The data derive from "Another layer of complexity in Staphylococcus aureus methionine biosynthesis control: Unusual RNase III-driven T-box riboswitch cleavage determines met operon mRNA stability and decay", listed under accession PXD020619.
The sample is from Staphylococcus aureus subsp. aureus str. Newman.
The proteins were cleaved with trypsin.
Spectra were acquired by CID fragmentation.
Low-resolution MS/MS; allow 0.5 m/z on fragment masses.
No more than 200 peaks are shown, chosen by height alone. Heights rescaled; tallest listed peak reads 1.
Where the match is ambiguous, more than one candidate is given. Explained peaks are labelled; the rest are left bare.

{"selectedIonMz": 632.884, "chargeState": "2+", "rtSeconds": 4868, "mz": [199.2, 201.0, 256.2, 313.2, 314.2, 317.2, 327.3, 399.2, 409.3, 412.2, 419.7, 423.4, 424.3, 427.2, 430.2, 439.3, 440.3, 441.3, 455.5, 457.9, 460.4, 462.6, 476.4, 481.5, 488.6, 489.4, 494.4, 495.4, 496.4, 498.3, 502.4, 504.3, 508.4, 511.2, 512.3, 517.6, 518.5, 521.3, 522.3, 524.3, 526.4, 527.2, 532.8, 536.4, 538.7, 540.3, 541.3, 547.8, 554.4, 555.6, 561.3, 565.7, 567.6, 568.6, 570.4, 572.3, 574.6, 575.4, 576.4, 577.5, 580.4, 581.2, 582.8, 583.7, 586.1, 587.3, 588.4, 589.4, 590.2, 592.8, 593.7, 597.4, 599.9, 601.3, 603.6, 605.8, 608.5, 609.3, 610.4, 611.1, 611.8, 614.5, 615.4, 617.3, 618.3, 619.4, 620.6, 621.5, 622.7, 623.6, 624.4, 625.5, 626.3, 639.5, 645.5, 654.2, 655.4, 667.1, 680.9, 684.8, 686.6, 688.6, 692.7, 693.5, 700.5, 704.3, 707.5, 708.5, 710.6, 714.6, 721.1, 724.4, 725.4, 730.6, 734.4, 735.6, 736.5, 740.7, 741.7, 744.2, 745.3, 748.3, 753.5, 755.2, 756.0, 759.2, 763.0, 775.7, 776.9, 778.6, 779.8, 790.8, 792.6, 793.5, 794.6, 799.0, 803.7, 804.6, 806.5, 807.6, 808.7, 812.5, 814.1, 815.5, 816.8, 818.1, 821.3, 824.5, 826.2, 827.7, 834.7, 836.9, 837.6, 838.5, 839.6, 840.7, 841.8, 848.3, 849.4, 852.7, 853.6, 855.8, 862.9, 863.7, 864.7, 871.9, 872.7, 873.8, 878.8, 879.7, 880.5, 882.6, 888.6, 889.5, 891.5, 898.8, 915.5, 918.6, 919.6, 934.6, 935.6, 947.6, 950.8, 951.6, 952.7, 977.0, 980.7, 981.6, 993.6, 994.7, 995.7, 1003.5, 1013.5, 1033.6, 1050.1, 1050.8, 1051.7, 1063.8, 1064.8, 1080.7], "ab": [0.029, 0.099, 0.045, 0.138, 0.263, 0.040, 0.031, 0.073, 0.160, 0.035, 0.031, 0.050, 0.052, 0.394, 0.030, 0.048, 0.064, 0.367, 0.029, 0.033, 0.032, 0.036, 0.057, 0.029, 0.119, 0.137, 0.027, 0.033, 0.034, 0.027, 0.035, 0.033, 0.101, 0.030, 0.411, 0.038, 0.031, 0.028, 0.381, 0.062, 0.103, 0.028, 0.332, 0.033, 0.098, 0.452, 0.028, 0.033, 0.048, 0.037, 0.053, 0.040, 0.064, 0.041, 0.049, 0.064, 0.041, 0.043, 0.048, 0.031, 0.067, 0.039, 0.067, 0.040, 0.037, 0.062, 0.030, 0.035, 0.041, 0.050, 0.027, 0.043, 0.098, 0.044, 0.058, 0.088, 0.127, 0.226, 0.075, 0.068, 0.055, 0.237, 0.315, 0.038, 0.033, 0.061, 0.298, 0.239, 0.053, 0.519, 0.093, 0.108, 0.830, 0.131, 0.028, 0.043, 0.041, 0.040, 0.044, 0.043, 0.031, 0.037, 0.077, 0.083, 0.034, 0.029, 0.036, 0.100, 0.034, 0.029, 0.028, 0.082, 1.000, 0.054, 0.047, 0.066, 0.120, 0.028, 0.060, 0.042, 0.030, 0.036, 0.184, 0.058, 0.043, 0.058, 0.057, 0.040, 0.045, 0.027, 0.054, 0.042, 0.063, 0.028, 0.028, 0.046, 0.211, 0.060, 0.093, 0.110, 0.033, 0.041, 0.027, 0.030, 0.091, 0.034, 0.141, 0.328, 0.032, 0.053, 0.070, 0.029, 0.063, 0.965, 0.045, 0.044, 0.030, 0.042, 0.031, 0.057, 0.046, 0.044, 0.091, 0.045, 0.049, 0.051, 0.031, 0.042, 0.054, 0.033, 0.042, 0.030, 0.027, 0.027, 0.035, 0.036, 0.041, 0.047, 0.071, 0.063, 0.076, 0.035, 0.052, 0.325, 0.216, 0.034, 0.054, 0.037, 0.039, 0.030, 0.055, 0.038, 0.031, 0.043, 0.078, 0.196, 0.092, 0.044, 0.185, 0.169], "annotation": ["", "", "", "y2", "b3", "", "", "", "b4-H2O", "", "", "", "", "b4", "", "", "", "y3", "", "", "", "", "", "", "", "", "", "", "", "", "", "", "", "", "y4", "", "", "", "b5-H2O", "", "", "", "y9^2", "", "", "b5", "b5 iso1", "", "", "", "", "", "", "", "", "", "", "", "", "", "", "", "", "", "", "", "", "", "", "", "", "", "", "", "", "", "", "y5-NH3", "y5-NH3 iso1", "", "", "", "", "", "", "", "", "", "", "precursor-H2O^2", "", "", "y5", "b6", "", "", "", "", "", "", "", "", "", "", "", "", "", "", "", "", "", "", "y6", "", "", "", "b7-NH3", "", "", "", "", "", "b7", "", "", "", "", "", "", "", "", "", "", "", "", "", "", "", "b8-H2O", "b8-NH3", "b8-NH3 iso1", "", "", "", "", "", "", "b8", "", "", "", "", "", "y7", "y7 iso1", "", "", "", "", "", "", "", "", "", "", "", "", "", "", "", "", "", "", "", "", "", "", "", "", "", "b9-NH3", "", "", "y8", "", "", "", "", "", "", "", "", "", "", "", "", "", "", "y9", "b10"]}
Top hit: TVLILVNAQQR(+10.01), very strong
Mods: a heavy SILAC label on R11 | Elemental formula: C49[13C]6H99N13[15N]4O16 | Monoisotopic mass: 1263.7538 Da | Explained intensity: 46% | Bond coverage: 9 of 10 | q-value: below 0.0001 | Observed mass: 1263.753 Da